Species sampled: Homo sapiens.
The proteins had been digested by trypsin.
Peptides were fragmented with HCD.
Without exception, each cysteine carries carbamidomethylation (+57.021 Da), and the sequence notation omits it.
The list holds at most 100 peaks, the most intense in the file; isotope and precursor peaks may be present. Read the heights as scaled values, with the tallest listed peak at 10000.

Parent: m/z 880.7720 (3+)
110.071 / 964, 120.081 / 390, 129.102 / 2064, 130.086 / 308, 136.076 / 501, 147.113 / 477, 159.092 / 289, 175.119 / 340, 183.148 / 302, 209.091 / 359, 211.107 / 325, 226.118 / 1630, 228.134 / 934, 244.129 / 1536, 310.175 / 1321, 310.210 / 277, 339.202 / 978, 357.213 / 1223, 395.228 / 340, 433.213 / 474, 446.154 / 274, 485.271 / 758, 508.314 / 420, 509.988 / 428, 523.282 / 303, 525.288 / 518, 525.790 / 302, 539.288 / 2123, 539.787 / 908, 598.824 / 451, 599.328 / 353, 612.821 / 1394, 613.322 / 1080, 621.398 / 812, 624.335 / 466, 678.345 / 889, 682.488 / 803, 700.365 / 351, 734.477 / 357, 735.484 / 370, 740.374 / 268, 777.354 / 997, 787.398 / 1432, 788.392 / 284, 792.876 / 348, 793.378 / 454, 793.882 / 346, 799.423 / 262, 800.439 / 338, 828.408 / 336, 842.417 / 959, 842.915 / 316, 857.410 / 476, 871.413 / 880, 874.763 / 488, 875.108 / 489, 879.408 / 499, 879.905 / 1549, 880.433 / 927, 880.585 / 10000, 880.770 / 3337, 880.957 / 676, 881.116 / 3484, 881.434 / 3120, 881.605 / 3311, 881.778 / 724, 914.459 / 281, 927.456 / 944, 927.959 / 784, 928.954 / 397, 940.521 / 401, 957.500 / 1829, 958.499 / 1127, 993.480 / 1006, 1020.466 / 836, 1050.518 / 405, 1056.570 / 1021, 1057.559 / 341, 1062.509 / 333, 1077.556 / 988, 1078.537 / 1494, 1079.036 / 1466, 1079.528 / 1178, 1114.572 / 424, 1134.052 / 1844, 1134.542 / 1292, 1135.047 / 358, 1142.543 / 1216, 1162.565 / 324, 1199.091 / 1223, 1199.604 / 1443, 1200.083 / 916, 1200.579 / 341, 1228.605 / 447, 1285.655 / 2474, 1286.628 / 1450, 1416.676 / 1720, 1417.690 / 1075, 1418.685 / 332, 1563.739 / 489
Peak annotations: p(3+) at 880.770 | y12 at 1285.655 | b10(2+) at 539.288 | y1-H2O at 129.102 | y21-NH3(2+) at 1134.052 | y8 at 957.500 | y13 at 1416.676 | b2-H2O at 226.118 | b2 at 244.129 | y20(2+) at 1078.537 | y20(2+) iso1 at 1079.036 | y6 at 787.398 | b11(2+) at 612.821 | y2 at 310.175 | b3 at 357.213 | y22(2+) at 1199.091 | y21(2+) at 1142.543 | y20(2+) iso2 at 1079.528 | y8 iso1 at 958.499 | b11(2+) iso1 at 613.322 | y13 iso1 at 1417.690 | y9 at 1056.570 | y18(2+) at 993.480 | b10 at 1077.556 | b3-H2O at 339.202 | Imm-H at 110.071 | b16(2+) at 842.417 | b18(2+) at 927.456 | b10(2+) iso1 at 539.787 | b12(2+) at 678.345 | b18(2+) iso1 at 927.959 | b4 at 485.271 | Imm-Y at 136.076 | p-NH3(3+) at 875.108 | y14 at 1563.739 | p-H2O(3+) at 874.763 | y1 at 147.113 | y5 at 624.335 | b15(2+) iso1 at 793.378 | y11 at 1228.605 | b20-H2O(2+) at 1050.518 | b9 at 940.521 | Imm-F at 120.081 | b15(2+) at 792.876 | b15(2+) iso2 at 793.882 | y13 iso2 at 1418.685 | b16(2+) iso1 at 842.915 | y1-NH3 at 130.086 | y4 at 523.282
Top candidate: DKLQGIEVGHFMGGDVGIYTNVYK (confidence 99%)
Elemental formula: C119H182N30O36S
Monoisotopic mass: 2639.3054 Da
Precursor mass error: -4.2 ppm
Intensity explained: 53%
Bonds covered: 16 of 23
Protein match: Probable inactive serine protease 37 (PRSS37, A4D1T9)
Neutral mass: 2639.294 Da